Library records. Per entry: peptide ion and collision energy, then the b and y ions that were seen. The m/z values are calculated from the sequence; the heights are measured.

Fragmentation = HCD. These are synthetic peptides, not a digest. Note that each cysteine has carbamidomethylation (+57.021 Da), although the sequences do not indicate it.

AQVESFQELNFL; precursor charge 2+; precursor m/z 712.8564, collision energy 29
132.102 (17) "y1"
200.103 (100) "b2"
279.170 (81) "y2"
299.171 (37) "b3"
393.213 (12) "y3"
428.214 (23) "b4"
506.297 (6) "y4"
515.246 (16) "b5"
662.314 (12) "b6"
763.398 (4) "y6"
790.373 (16) "b7"
919.416 (28) "b8"
1032.500 (19) "b9"
1146.543 (14) "b10"
1293.611 (5) "b11"

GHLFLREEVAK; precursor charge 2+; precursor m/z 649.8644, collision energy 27
147.113 (70) "y1"
195.088 (100) "b2"
218.150 (57) "y2"
308.172 (59) "b3"
317.218 (13) "y3"
491.759 (15) "b8^2"
541.293 (50) "b9^2"
552.824 (14) "y9^2"
576.812 (52) "b10^2"
844.489 (9) "y7"
853.468 (8) "b7"
982.510 (39) "b8"
991.557 (59) "y8"
1081.579 (55) "b9"
1104.641 (87) "y9"
1152.616 (63) "b10"

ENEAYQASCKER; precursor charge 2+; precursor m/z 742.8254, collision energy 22
175.119 (30) "y1"
244.093 (19) "b2"
304.162 (15) "y2"
373.135 (30) "b3"
444.173 (33) "b4"
521.243 (25) "y8^2"
556.761 (60) "y9^2"
592.287 (19) "y4"
607.236 (38) "b5"
621.283 (57) "y10^2"
678.304 (58) "y11^2"
679.319 (65) "y5"
735.294 (43) "b6"
750.356 (100) "y6"
806.332 (23) "b7"
878.415 (91) "y7"
1041.478 (84) "y8"
1112.515 (39) "y9"
1241.558 (17) "y10"
1310.532 (28) "b11"

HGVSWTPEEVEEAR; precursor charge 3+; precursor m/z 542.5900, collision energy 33
175.119 (14) "y1"
195.088 (26) "b2"
246.156 (38) "y2"
284.137 (4) "b5^2"
294.156 (27) "b3"
302.158 (4) "y5^2"
334.661 (1) "b6^2"
375.199 (25) "y3"
381.188 (18) "b4"
479.727 (95) "y8^2"
504.241 (58) "y4"
512.230 (1) "b9^2"
530.251 (3) "y9^2"
567.267 (35) "b5"
603.310 (57) "y5"
623.291 (3) "y10^2"
668.315 (56) "b6"
732.352 (90) "y6"
861.395 (60) "y7"
894.410 (7) "b8"
958.448 (100) "y8"
1023.453 (10) "b9"
1059.495 (1) "y9"

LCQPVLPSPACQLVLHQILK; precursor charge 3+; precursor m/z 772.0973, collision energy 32
147.113 (6) "y1"
260.197 (7) "y2"
274.122 (53) "b2"
373.281 (5) "y3"
402.181 (18) "b3"
499.233 (1) "b4"
501.340 (7) "y4"
598.302 (5) "b5"
626.366 (5) "y10^2"
638.398 (16) "y5"
661.884 (2) "y11^2"
710.411 (55) "y12^2"
751.482 (15) "y6"
753.927 (14) "y13^2"
802.453 (100) "y14^2"
850.551 (12) "y7"
858.995 (30) "y15^2"
895.471 (1) "b8"
907.476 (2) "b16^2"
908.529 (3) "y16^2"
957.056 (34) "y17^2"
963.635 (7) "y8"
992.523 (2) "b9"
1063.560 (2) "b10"
1091.693 (4) "y9"
1251.724 (7) "y10"
1322.761 (3) "y11"
1419.814 (14) "y12"
1506.846 (5) "y13"
1603.899 (25) "y14"
1716.983 (2) "y15"

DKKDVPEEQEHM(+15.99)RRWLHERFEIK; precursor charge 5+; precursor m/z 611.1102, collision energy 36
147.113 (100) "y1"
244.129 (50) "b2"
260.197 (35) "y2"
293.663 (3) "b5^2"
320.175 (3) "y7^3"
342.190 (4) "b6^2"
346.708 (2) "y5^2"
372.224 (11) "b3"
406.711 (2) "b7^2"
471.232 (3) "b8^2"
479.759 (2) "y7^2"
487.251 (22) "b4"
536.301 (3) "y8^2"
536.308 (3) "y4"
586.320 (17) "b5"
618.662 (5) "y13^3"
629.341 (8) "y9^2"
661.676 (6) "y14^3"
704.362 (10) "y15^3"
707.391 (5) "y10^2"
747.376 (18) "y16^3"
790.390 (18) "y17^3"
822.741 (51) "y18^3"
855.764 (6) "y19^3"
888.435 (5) "b20^3"
894.107 (8) "y20^3"

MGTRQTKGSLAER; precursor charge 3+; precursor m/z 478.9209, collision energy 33
175.119 (19) "y1"
189.069 (5) "b2"
244.645 (1) "y4^2"
287.642 (1) "b5^2"
290.117 (1) "b3"
304.162 (4) "y2"
338.166 (1) "b6^2"
375.199 (21) "y3"
380.719 (5) "y7^2"
430.724 (10) "b8^2"
446.218 (4) "b4"
474.240 (6) "b9^2"
488.283 (16) "y4"
495.272 (1) "y9^2"
530.782 (2) "b10^2"
566.301 (1) "b11^2"
573.323 (2) "y10^2"
574.277 (6) "b5"
575.315 (22) "y5"
623.847 (10) "y11^2"
632.336 (100) "y6"
652.357 (85) "y12^2"
675.324 (17) "b6"
760.431 (8) "y7"
803.419 (4) "b7"
860.441 (1) "b8"
861.479 (2) "y8"
947.473 (1) "b9"
989.537 (2) "y9"

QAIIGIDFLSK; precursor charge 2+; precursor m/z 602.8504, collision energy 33
147.113 (19) "y1"
200.103 (35) "b2"
234.145 (19) "y2"
313.187 (39) "b3"
347.229 (13) "y3"
494.297 (17) "y4"
609.324 (22) "y5"
722.408 (16) "y6"
779.430 (100) "y7"
892.514 (54) "y8"
1076.635 (4) "y10"

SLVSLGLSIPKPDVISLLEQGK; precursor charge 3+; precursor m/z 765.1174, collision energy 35
147.113 (12) "y1"
201.123 (100) "b2"
204.134 (14) "y2"
300.192 (19) "b3"
332.193 (20) "y3"
387.224 (8) "b4"
461.235 (13) "y4"
557.329 (3) "b6"
574.320 (12) "y5"
599.838 (4) "y11^2"
654.382 (3) "b13^2"
663.885 (4) "y12^2"
687.404 (5) "y6"
712.411 (28) "y13^2"
768.953 (4) "y14^2"
774.436 (17) "y7"
812.469 (8) "y15^2"
869.011 (4) "y16^2"
887.520 (8) "y8"
897.522 (22) "y17^2"
954.064 (8) "y18^2"
986.588 (5) "y9"
997.580 (22) "y19^2"
1047.115 (12) "y20^2"
1198.668 (32) "y11"
1423.816 (32) "y13"

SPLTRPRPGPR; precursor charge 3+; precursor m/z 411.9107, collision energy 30
175.119 (26) "y1"
185.092 (47) "b2"
213.627 (7) "y4^2"
272.172 (13) "y2"
298.176 (13) "b3"
340.204 (74) "y6^2"
404.743 (100) "b7^2"
418.254 (6) "y7^2"
426.246 (88) "y4"
468.778 (29) "y8^2"
481.780 (8) "b9^2"
525.320 (85) "y9^2"
530.307 (22) "b10^2"
555.325 (14) "b5"
573.846 (26) "y10^2"

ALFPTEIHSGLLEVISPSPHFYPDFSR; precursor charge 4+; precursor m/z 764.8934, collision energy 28
175.119 (6) "y1"
185.128 (31) "b2"
332.197 (11) "b3"
409.219 (8) "y3"
583.275 (12) "y9^2"
621.299 (4) "y5"
675.317 (23) "y11^2"
718.833 (41) "y12^2"
758.404 (15) "b21^3"
762.383 (7) "y20^3"
775.375 (32) "y13^2"
824.910 (17) "y14^2"
843.092 (7) "y22^3"
876.775 (6) "y23^3"
889.431 (20) "y15^2"
909.126 (100) "y24^3"
946.512 (11) "b18^2"
958.148 (41) "y25^3"
996.515 (7) "b9"

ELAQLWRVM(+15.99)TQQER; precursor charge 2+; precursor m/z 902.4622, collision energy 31
175.119 (100) "y1"
243.134 (23) "b2"
314.171 (12) "b3"
442.230 (13) "b4"
555.314 (18) "b5"
560.279 (28) "y4"
661.326 (24) "y5"
837.941 (40) "y13^2"
897.494 (14) "b7"
907.430 (12) "y7"
996.562 (9) "b8"
1143.598 (11) "b9"